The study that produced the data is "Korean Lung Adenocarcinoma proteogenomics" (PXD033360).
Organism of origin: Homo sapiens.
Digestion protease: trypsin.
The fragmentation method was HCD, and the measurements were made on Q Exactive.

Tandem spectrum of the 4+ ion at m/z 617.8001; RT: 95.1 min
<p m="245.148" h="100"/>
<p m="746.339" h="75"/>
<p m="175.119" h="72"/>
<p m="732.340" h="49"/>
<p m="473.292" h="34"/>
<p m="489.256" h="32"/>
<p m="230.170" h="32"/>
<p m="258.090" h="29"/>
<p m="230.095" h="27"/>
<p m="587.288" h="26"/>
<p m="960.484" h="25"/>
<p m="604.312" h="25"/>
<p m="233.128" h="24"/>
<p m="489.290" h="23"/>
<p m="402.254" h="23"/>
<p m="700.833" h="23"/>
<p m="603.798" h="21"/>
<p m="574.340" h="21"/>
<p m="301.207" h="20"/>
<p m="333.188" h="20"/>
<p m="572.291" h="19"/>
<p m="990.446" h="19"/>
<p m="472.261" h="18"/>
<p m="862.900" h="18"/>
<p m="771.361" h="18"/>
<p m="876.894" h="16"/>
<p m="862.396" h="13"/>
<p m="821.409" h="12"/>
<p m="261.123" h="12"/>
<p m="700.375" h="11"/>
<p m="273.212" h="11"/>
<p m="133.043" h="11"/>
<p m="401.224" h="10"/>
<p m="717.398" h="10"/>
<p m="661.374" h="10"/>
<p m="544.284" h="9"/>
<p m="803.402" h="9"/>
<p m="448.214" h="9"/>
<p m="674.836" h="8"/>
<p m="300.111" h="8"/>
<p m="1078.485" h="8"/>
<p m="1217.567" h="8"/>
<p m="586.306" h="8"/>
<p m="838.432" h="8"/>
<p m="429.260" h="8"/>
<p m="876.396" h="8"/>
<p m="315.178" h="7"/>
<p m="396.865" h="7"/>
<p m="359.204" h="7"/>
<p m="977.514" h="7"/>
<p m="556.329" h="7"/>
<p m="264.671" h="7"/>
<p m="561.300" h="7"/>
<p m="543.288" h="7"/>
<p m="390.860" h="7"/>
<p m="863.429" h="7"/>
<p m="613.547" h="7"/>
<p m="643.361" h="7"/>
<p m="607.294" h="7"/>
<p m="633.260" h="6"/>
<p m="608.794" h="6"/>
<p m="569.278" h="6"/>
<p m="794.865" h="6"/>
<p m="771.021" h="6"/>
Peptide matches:
1. [TMT6plex]-ATATSC[Carbamidomethyl]RPC[Carbamidomethyl]PC[Carbamidomethyl]PYIDASRR - confident
Modifications: a TMT 6/10/11-plex tag on the N-terminus, carbamidomethylation on C6, carbamidomethylation on C9 and carbamidomethylation on C11; Elemental formula: C98[13C]4H167N32[15N]O32S3; Calculated mass: 2467.1722 Da; Precursor error: -0.3 ppm; Matched intensity: 72%; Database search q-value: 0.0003; Protein match: Basement membrane-specific heparan sulfate proteoglycan core protein (HSPG2, P98160); Precursor neutral mass: 2467.171 Da; Order not shown by the fragments: P8-P10, A16-R18
Ions assigned: y1 = 175.119; y4 = 489.290; y4 2+ = 245.148; y5 = 604.312; y6 = 717.398; y6 2+ = 359.204; y9 2+ = 569.278; b1 = 301.207; b2 = 402.254; b3 = 473.292; b4 = 574.340; b5 = 661.374; b6 = 821.409; b7 = 977.514; b7 2+ = 489.256; b11 2+ = 746.339; b12 2+ = 794.865; b13 2+ = 876.396; b15 2+ = 990.446; y3-NH3 = 401.224; y4-NH3 = 472.261; y5-H2O = 586.306; y5-NH3 = 587.288; y6-NH3 = 700.375; y7-NH3 = 863.429; b4-H2O = 556.329; b5-H2O = 643.361; b6-H2O = 803.402; b7-NH3 = 960.484; b9-NH3 = 1217.567; b9-H2O 2+ = 608.794; a1 = 273.212; precursor-NH3 4+ = 613.547; internal-PC[Carbamidomethyl]-CO = 230.095; internal-PY-CO = 233.128; internal-PC[Carbamidomethyl] = 258.090; internal-PY = 261.123; internal-ASR = 315.178; imm(C(cam)) = 133.043; tag ion = 230.170